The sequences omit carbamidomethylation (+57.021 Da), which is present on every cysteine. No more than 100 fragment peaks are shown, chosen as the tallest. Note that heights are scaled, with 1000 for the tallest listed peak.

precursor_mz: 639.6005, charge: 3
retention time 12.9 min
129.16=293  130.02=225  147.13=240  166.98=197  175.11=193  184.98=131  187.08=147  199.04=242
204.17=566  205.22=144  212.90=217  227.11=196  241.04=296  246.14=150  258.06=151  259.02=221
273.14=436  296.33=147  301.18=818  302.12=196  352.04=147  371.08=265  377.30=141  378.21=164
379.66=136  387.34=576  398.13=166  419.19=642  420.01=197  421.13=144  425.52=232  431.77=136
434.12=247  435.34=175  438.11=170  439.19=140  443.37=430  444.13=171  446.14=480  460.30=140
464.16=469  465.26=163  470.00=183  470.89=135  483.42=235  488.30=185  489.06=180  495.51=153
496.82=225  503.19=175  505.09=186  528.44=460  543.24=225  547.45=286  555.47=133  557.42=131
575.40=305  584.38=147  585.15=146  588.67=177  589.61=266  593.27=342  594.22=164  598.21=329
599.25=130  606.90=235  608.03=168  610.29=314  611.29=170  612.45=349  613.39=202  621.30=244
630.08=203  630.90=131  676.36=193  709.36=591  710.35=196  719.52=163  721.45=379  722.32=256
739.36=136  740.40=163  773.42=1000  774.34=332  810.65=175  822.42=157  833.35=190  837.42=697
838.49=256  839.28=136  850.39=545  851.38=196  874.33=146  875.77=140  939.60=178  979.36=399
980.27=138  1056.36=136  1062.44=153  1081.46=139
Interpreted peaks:
- 175.11: y1+
- 246.14: y2+
- 611.29: y5+
- 740.40: y6+
- 837.42: y7+
- 419.19: y7++
- 470.00: y8++
- 301.18: b2+
- 593.27: b4+
- 721.45: b5+
- 850.39: b6+
- 979.36: b7+
- 833.35: b6-NH3+
- 1062.44: b8-H2O+
- 273.14: a2+
- 822.42: a6+
- 464.16: b3+ or y4+
- 594.22: b4+ M+1
- 838.49: y7+ M+1
- 851.38: b6+ M+1
- 980.27: b7+ M+1
Possible sequences:
1. HYYEQEETPEM[+15.9949]M[+15.9949]AAR (almost certain, 99%)
Mods: oxidation on M11 and oxidation on M12
Molecular formula: C80H117N21O30S2
Calculated monoisotopic mass: 1915.7717 Da
Matched intensity: 28%
Measured neutral mass: 1915.780 Da

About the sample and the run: Sample from Sus scrofa domesticus. Enzyme used for proteolysis: trypsin. MS instrument: Orbitrap Fusion | fragmentation: HCD. MS2 resolution: low (0.5 m/z tolerance).